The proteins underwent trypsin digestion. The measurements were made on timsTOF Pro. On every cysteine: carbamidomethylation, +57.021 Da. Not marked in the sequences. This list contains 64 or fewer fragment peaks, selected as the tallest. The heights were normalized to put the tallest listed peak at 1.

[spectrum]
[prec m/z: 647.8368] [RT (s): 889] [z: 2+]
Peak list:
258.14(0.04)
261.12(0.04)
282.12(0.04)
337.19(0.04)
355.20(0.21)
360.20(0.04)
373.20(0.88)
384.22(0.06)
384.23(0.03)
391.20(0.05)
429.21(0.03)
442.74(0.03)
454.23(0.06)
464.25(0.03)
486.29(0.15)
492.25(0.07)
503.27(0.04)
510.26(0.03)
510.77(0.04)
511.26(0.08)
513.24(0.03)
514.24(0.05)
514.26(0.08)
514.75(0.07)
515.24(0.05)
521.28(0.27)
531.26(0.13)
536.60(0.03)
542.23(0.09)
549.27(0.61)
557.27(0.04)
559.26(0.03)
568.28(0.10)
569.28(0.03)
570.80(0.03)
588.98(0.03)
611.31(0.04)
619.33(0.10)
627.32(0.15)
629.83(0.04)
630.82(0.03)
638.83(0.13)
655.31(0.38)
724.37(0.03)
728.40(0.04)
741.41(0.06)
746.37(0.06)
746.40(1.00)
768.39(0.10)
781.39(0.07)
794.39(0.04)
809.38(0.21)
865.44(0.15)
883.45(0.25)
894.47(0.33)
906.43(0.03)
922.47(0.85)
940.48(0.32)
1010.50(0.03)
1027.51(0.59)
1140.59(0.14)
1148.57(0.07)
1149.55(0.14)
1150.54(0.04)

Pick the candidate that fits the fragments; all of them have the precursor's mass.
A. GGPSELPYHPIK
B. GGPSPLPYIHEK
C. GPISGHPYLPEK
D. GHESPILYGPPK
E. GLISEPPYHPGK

Final answer: C, GPISGHPYLPEK.

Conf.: almost certain
Assigned peaks: 258.14 y2-H2O, 261.12 int. PY, 337.19 b4-H2O, 355.20 b4, 373.20 y3, 486.29 y4, 492.25 int. PISGH, 510.26 b10^2+, 511.26 int. HPYL, 514.26 y9^2+, 521.28 a6, 531.26 b6-H2O, 549.27 b6, 570.80 y10^2+, 619.33 y11^2+, 638.83 precursor-H2O^2+, 728.40 y6-H2O, 746.40 y6, 781.39 a8, 809.38 b8, 865.44 y7-H2O, 883.45 y7, 894.47 a9, 922.47 b9, 940.48 y8, 1027.51 y9, 1140.59 y10, 1148.57 b11